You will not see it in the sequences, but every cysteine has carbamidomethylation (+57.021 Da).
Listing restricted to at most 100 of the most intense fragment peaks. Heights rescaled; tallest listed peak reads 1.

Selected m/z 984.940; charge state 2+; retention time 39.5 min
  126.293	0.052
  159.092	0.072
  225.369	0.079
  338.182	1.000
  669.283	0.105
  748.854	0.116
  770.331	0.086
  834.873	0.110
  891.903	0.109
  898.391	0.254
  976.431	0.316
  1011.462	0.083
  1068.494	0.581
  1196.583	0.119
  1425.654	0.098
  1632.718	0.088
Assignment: WNGDANDKGIQTSEDYR, 0.99
Modified residues: none | Molecular formula: C82H121N25O32 | Explained intensity: 93% | Backbone bonds with an ion: 11 of 16 | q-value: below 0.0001 | Protein: Calreticulin (A0A3Q7ENN1) | Neutral mass: 1967.865 Da | Order not fixed by the main ion series: G3-D4, N6-D7, S13-D15, Y16-R17
Fragment annotation:
- 338.18: y2
- 669.28: y5
- 770.33: y6
- 898.39: y7
- 1011.46: y8
- 1068.49: y9
- 1196.58: y10
- 1425.65: y12
- 748.85: y13²⁺
- 834.87: y15²⁺
- 891.90: y16²⁺
- 976.43: precursor-NH3²⁺
- 159.09: imm. W

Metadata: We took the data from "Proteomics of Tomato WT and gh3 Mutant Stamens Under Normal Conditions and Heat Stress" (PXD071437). organism=Solanum lycopersicum. Recorded for this sample: strain: Micro-Tom; material: stamens from 10 mm floral buds. For digestion, trypsin was used. Tandem mass spectra were obtained on Q Exactive.